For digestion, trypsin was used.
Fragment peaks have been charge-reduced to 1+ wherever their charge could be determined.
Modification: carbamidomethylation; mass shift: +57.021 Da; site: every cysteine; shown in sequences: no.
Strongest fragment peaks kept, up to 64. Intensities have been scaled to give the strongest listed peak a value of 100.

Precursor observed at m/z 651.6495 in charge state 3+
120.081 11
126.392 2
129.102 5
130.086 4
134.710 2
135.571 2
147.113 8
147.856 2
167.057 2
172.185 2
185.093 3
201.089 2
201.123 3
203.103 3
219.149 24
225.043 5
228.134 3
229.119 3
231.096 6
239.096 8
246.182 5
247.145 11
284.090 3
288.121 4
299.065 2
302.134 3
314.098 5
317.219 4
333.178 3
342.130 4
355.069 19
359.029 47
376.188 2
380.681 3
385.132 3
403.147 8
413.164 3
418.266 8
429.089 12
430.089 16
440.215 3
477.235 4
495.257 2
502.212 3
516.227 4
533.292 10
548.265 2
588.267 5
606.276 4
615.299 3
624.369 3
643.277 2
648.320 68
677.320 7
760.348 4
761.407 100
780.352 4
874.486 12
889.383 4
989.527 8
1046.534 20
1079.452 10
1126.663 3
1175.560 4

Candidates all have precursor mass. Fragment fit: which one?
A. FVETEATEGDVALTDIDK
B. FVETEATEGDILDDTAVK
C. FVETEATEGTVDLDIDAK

B fits best. Per candidate, the matched b and y ions number 12 for A, 18 for B and 11 for C.

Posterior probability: 99%
Marked peaks: immonium F at 120.081 | y1-H2O at 129.102 | y1-NH3 at 130.086 | y1 at 147.113 | internal-EA at 201.089 | y4-NH3²⁺ at 201.123 | internal-ET-CO at 203.103 | a2 at 219.149 | internal-VE at 229.119 | internal-ET at 231.096 | y2 at 246.182 | b2 at 247.145 | internal-TEG at 288.121 | internal-TEA at 302.134 | y3 at 317.219 | b3 at 376.188 | internal-TEGD at 403.147 | y4 at 418.266 | b4 at 477.235 | y9²⁺ at 495.257 | y5 at 533.292 | b5-H2O at 588.267 | b5 at 606.276 | y6 at 648.320 | b6 at 677.320 | b7-H2O at 760.348 | y7 at 761.407 | y8 at 874.486 | b8-H2O at 889.383 | y9 at 989.527 | y10 at 1046.534 | b10 at 1079.452 | y11 at 1175.560